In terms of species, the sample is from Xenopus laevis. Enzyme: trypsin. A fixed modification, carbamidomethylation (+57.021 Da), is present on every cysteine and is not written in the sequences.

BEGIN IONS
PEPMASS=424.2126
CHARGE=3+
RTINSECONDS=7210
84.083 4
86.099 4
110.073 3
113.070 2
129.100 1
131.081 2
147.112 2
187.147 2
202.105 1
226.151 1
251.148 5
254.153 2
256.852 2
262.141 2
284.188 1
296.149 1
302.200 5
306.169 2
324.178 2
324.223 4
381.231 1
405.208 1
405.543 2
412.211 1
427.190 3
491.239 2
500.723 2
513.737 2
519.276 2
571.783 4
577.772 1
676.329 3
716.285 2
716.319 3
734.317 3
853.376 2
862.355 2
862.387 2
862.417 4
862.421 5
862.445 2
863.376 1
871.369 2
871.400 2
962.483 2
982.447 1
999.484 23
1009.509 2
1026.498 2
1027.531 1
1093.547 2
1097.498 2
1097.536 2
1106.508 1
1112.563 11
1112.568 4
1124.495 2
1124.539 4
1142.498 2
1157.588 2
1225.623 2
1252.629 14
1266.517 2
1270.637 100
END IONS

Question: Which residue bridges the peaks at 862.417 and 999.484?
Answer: They sit 137.067 apart, and that matches histidine (H) (residue mass 137.059).

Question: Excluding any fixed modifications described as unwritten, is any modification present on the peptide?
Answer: No, nothing to report.

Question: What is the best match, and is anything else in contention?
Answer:
1. GTLHWEREDK, probability 0.99

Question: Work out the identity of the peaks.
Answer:
1270.637	precursor
999.484	y7
1112.563	y8
862.421	b7-18
862.417	y6
84.083	Imm-K-17
86.099	Imm-L/I
110.073	Imm-H
676.329	y5
1009.509	b8
147.112	y1
131.081	a2
254.153	b3-18
405.543	y9^3 13C
262.141	y2
491.239	y7-18^2
1124.495	b9
405.208	y9^3
129.100	y1-18
982.447	y7-17
1106.508	b9-18